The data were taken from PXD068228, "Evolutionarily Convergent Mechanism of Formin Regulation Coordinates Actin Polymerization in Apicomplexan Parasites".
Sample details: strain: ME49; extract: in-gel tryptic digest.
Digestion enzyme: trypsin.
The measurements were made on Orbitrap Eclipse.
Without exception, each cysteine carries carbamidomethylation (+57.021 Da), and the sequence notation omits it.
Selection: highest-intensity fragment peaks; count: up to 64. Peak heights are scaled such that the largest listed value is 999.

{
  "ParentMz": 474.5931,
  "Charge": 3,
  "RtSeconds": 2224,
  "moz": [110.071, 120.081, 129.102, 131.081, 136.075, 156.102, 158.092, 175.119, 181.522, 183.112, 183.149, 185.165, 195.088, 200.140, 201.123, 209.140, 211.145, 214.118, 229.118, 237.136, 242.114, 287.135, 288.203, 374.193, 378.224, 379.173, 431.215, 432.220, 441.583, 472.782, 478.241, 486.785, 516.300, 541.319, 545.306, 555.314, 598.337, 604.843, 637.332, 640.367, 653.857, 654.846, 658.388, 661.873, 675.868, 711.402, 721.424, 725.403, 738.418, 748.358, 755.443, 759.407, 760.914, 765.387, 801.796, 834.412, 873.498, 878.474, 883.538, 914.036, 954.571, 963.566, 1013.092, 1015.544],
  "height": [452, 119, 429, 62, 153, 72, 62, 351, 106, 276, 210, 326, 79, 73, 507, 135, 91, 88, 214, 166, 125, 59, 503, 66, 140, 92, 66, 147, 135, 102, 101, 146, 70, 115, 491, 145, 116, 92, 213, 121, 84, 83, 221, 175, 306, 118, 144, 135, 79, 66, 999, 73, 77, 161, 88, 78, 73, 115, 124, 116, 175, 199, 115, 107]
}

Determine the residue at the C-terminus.
R (arginine).

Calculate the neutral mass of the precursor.
The neutral mass is 1420.757 Da, from (m/z − 1.00728) × 3.

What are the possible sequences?
IGHVHIQYADIR
Match probability: 99%

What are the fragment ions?
110.071 (immonium H), 136.075 (immonium Y), 158.092 (y1-17), 175.119 (y1), 288.203 (y2), 374.193 (y6-18(2+)), 431.215 (int. GHVH), 637.332 (y5), 654.846 (y11(2+)), 748.358 (y6-17), 765.387 (y6), 878.474 (y7), 1015.544 (y8)

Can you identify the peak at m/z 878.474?
Identity of m/z 878.474: y7 - the last 7 residues (IQYADIR), charge 1+.

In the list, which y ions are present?
y1, y2, y5, y6, y7, y8 and y11.

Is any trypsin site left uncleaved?
No site was missed.